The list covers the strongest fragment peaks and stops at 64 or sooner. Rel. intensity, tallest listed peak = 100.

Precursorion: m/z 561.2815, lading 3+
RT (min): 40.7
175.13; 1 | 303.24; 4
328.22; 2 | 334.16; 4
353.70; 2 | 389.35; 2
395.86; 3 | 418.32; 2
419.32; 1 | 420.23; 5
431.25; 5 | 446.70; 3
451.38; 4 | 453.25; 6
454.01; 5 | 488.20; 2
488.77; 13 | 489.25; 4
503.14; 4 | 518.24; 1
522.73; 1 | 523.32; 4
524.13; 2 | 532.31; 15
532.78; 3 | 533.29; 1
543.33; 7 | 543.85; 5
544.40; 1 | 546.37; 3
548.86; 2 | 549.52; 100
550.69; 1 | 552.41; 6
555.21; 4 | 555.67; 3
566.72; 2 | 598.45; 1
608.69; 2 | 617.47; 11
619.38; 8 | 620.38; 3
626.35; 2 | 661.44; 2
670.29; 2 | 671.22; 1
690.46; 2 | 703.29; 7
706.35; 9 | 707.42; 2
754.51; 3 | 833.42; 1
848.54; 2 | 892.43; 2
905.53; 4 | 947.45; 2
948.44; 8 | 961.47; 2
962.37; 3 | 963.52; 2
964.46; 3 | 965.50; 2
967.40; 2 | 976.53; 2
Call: (tmtpro)-LQDEDASSTQQR
Estimated probability: 99%
Other contenders: nothing close
Modifications: a TMTpro tag on the N-terminus | Precursor mass error: -0.8 ppm | Matched intensity: 28% | Bonds covered: 10 of 11 | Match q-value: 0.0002 | From protein: R3H domain-containing protein 1 (R3HDM1, Q15032) | Position in protein: 315-326 | Species: Homo sapiens | Precursor neutral mass: 1680.823 Da | Order not fixed by the main ion series: D3-E4
Peak assignments:
- y2, 303.24
- y3, 431.25
- y4, 532.31
- y5, 619.38
- y6, 706.35
- y8, 892.43
- y8++, 446.70
- b1, 418.32
- b2, 546.37
- b5, 905.53
- b6, 976.53
- b6++, 488.77
- b11++, 754.51
- b7-H2O++, 523.32
- b9-H2O++, 617.47
- y5 isotope, 620.38
- y6 isotope, 707.42

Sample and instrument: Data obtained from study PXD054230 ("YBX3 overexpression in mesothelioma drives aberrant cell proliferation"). In terms of species, the sample is from Homo sapiens. Sample conditions: material: cultured cells; extract: OOPS interface (RNA-bound proteins); mixed conditions: mesothelioma patient-derived cell lines 7T, 8T, 13T and healthy primary control cells. enzyme=trypsin. Spectra were acquired by CID fragmentation; the instrument was Orbitrap Fusion Lumos. Fragments were measured at unit resolution, so match them within 0.5 m/z.